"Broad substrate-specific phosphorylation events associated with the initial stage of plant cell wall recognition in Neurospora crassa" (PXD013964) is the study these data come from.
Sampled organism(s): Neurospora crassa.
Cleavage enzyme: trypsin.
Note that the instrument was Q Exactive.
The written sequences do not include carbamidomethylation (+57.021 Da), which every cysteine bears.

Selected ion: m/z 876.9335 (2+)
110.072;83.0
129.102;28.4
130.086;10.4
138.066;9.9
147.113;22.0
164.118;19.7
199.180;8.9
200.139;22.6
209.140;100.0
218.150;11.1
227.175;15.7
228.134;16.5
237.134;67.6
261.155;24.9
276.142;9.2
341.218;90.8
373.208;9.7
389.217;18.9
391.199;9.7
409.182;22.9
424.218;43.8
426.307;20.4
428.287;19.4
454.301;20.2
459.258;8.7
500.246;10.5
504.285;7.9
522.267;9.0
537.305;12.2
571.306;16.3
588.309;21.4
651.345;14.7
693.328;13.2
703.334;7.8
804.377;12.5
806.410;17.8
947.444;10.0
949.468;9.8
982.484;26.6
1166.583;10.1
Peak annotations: 110.072 = imm. H, 129.102 = y1-H2O, 130.086 = y1-NH3, 147.113 = y1, 200.139 = y2-H2O, 209.140 = a2, 218.150 = y2, 228.134 = int(NI), 237.134 = b2, 276.142 = b3-H2O, 389.217 = y4, 409.182 = b4, 500.246 = y5-NH3, 522.267 = b5, 588.309 = y6, 693.328 = b7, 703.334 = y7, 804.377 = y8, 806.410 = b8, 947.444 = y9, 949.468 = b9
Possible peptides:
1. HVGDLGNIE[+14.0157]TDAQGNAK (fairly high)
PTMs: methylation on E9
Chemical formula: C72H117N23O28
Intensity explained: 57%
Cleavages seen: 11 of 16
Source protein: Superoxide dismutase [Cu-Zn] (sod-1, P07509)
Observed mass: 1751.852 Da
Stretches of unproven order: H1-V2, G3-D4, G6-N7, A12-Q13, G14-N15